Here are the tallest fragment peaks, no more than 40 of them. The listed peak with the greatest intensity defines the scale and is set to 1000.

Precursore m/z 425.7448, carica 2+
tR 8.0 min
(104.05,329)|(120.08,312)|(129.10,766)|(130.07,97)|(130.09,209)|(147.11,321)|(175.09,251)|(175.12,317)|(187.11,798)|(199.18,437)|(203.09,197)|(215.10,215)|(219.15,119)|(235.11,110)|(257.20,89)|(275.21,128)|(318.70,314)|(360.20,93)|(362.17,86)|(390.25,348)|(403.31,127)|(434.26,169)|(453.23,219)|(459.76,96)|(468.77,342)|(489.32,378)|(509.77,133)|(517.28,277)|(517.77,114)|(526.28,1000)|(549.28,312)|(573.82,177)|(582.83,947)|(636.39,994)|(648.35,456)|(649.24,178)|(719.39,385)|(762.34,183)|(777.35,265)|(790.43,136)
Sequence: DVFVSKR (prob. 95%)
Mods: none | Molecular formula: C38H63N11O11 | Error: +4.9 ppm | Matched intensity: 30% | Bond coverage: 4 of 6 | Protein: Glycosyltransferase family 36 (DEACI_2088, A0A8S0WYD3) | Organism: Acididesulfobacillus acetoxydans | Measured neutral mass: 849.475 Da | Residues whose order the peaks leave open: D1-V2, S5-K6
What each peak is: F immonium at 120.08; y_1 at 175.12; a_2 at 187.11; b_2 at 215.10; y_5²⁺ at 318.70; b_3 at 362.17; y_3 at 390.25; y_4 at 489.32; y_5 at 636.39

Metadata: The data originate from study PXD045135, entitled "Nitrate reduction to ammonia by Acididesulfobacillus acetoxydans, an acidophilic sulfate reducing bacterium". The sample is from Acididesulfobacillus acetoxydans. Sample details: strain: DSM 29876; material: cells; medium: anoxic basal medium with glycerol and yeast extract; time: mid-exponential phase; treatment: nitrate as electron acceptor (20 mM nitrate). Proteolysis was carried out with trypsin. The mass spectrometer used was Orbitrap Exploris 480, with HCD as the fragmentation method.